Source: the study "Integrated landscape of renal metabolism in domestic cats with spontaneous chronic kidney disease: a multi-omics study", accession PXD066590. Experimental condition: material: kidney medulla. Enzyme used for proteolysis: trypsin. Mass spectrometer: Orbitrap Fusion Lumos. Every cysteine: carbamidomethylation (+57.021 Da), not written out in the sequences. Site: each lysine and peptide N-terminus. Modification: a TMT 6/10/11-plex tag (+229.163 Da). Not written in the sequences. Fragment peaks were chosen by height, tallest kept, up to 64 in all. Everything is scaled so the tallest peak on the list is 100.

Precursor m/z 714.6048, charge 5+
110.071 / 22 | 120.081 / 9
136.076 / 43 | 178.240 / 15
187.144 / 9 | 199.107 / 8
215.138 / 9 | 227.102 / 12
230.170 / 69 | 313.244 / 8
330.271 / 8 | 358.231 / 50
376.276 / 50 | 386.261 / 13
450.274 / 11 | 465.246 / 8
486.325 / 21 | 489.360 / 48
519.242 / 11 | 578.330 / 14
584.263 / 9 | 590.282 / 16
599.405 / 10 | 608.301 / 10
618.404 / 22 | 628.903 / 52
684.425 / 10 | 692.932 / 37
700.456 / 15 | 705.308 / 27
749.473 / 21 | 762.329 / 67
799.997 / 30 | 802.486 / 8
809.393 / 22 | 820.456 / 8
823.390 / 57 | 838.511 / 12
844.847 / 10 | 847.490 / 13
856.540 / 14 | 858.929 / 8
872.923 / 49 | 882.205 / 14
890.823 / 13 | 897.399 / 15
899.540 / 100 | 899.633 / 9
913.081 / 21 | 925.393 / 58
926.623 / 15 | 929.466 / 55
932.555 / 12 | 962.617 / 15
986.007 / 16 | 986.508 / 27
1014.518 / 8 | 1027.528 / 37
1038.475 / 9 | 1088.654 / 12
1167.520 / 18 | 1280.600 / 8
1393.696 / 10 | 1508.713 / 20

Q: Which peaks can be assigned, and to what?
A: y1 +K = 376.276, y2 +L = 489.360, y3 +E = 618.404, y4^2+ +P = 358.231, y5 +S = 802.486, y6 +P = 899.540, y6^2+ = 450.274, y7^2+ +K = 628.903, y8^2+ +Q = 692.932, y9^2+ +L = 749.473, y10^2+ +T = 799.997, y11^2+ +L = 856.540, y12^2+ +L = 913.081, y13^2+ +V = 962.617, y15^2+ +DH = 1088.654, y19^3+ = 882.205, b2 +EC = 519.242, b3 +A = 590.282, b4 +N(+0.98) = 705.308, b5 +G = 762.329, b6 +Y = 925.393, b7 +L = 1038.475, b8 +E = 1167.520, b9 +L = 1280.600, b10 +L = 1393.696, b11 +D = 1508.713, b12^2+ +H = 823.390, b13^2+ +V = 872.923, b14^2+ +L = 929.466, b15^2+ +L = 986.007, b19^3+ = 890.823, y8-NH3^2+ = 684.425, b16-H2O^2+ = 1027.528, a6 = 897.399, int. LT-CO = 187.144, int. PE-CO = 199.107, int. LT = 215.138, int. PE = 227.102, int. LDHV = 465.246, int. QK = 486.325, int. LQK = 599.405, int. TLQK = 700.456, imm H = 110.071, imm Y = 136.076, intact tag = 230.170, b15^2+ iso1 = 986.508

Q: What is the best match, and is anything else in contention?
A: ECAN(+0.98)GYLELLDHVLLTLQKPSPELK, 0.99

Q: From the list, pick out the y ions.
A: y1, y2, y3, y4, y5, y6, y7, y8, y9, y10, y11, y12, y13, y15 and y19.

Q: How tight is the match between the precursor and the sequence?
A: Theory gives m/z 714.6039; the error is then +1.3 ppm.

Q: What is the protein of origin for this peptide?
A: Talin 1 (TLN1, A0ABI7X3Y4), residues 2259 to 2283.